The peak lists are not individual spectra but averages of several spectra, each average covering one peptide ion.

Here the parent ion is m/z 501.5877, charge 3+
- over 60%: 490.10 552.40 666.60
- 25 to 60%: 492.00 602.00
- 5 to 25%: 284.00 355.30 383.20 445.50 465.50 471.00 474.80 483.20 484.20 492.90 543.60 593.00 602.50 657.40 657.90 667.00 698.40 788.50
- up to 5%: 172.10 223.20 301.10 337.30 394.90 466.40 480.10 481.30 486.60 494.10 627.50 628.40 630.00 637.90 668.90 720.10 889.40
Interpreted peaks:
337.30: y5++
788.50: y6 +D
394.90: y6++
889.40: y7 +T
445.50: y7++
552.40: y9++ +TL
602.00: y10++ +V
666.60: y11++ +E
172.10: b2 +GN
301.10: b3 +E
593.00: y10-H2O++
657.40: y11-H2O++
284.00: b3-NH3
383.20: b4-NH3
483.20: b5-H2O
Peptide: GNEVTLTDFLHEK
Estimated probability: 0.99
Alternative assignments: none in contention
Chemical formula: C66H103N17O23 | Calculated monoisotopic mass: 1501.7413 Da | Matched intensity: 54% | Source protein: Uncharacterized protein new4 (new4, G2TRM6) | Residues whose order the peaks leave open: G1-N2, T5-L6, F9-K13

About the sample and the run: Organism(s): Schizosaccharomyces pombe. How were the ions fragmented? By CID. Fragment masses are of low resolution, good to about 0.5 m/z.